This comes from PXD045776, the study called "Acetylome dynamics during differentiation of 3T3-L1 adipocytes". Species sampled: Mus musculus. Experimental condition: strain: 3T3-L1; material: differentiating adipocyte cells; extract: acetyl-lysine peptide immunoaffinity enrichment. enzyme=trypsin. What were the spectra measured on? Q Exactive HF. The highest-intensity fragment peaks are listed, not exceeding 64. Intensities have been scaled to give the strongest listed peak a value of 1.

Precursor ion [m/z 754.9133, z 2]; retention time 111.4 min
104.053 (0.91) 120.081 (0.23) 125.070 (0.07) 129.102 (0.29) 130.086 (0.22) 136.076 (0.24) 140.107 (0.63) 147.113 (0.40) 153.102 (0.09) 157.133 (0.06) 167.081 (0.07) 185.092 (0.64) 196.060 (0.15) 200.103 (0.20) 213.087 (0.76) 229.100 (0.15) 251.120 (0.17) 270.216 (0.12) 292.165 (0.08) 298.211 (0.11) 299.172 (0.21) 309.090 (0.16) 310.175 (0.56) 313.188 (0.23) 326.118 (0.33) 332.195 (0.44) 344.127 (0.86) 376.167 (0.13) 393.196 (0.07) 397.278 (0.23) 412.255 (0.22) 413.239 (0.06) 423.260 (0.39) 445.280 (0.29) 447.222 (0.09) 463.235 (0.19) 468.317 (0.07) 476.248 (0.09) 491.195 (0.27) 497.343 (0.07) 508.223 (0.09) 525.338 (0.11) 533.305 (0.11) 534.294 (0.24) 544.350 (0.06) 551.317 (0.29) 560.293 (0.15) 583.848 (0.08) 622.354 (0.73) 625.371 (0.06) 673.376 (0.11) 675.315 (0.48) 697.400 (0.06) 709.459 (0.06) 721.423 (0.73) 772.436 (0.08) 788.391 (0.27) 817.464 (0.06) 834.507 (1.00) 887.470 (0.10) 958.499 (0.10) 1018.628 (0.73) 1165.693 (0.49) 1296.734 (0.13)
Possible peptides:
1. DPMFK(+56.03)LVAQLYK	0.90
Precursor mass error: +0.8 ppm
Share of listed intensity explained: 86%
Bond coverage: 11 of 11
From protein: Citrate synthase, mitochondrial (Cs, Q9CZU6)
Organism: Mus musculus
Precursor neutral mass: 1507.812 Da
Identified fragments: 147.113 [y1], 310.175 [y2], 423.260 [y3], 551.317 [y4], 622.354 [y5], 721.423 [y6], 834.507 [y7], 1018.628 [y8], 1165.693 [y9], 1296.734 [y10], 697.400 [y11++], 213.087 [b2], 344.127 [b3], 491.195 [b4], 675.315 [b5], 887.470 [b7], 958.499 [b8], 129.102 [y1-H2O], 130.086 [y1-NH3], 292.165 [y2-H2O], 533.305 [y4-H2O], 534.294 [y4-NH3], 326.118 [b3-H2O], 185.092 [a2], 200.103 [int(AQ)], 229.100 [int(PM)], 270.216 [int(K(+56.03)L-CO)], 298.211 [int(K(+56.03)L)], 299.172 [int(VAQ)], 313.188 [int(AQL)], 332.195 [int(FK(+56.03))], 376.167 [int(PMF)], 397.278 [int(K(+56.03)LV)], 412.255 [int(LVAQ)], 445.280 [int(FK(+56.03)L)], 463.235 [int(MFK(+56.03))], 468.317 [int(K(+56.03)LVA)], 476.248 [int(AQLY)], 544.350 [int(FK(+56.03)LV)], 560.293 [int(PMFK(+56.03))], 673.376 [int(PMFK(+56.03)L)], 772.436 [int(PMFK(+56.03)LV)], 104.053 [imm. M], 120.081 [imm. F], 136.076 [imm. Y]